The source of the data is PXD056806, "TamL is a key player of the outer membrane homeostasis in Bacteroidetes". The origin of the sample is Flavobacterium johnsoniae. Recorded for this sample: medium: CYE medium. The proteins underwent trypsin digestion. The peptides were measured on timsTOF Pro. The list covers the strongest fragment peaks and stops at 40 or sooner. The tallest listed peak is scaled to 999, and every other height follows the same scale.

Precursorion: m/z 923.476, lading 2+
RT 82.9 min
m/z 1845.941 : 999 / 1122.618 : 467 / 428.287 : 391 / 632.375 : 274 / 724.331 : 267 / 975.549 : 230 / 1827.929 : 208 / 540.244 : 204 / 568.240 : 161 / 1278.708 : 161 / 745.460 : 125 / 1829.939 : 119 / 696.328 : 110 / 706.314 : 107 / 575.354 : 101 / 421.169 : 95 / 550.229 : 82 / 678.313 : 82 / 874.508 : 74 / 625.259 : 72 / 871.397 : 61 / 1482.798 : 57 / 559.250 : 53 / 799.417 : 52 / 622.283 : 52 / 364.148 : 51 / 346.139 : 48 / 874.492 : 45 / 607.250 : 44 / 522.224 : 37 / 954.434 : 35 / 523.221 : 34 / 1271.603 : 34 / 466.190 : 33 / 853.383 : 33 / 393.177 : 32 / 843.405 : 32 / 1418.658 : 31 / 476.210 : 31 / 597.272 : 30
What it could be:
#1 FTDGFGVFTELGFPIAK - toss-up
#2 FTDGFGVFTEIGFPIAK - toss-up
Peak assignments for the leading candidate:
b3-18 346.139
b3 364.148
a4 393.177
b4 421.169
y4 428.287
a5 540.244
b5-18 550.229
b5 568.240
y5 575.354
b6-18 607.250
b6 625.259
y6 632.375
b7-18 706.314
b7 724.331
y7 745.460
y15^2 799.417
a8 843.405
b8-18 853.383
b8 871.397
y8 874.508
b9-18 954.434
y9 975.549
y10 1122.618
b12 1271.603
y12 1278.708
b13 1418.658
y14 1482.798
parent 1845.941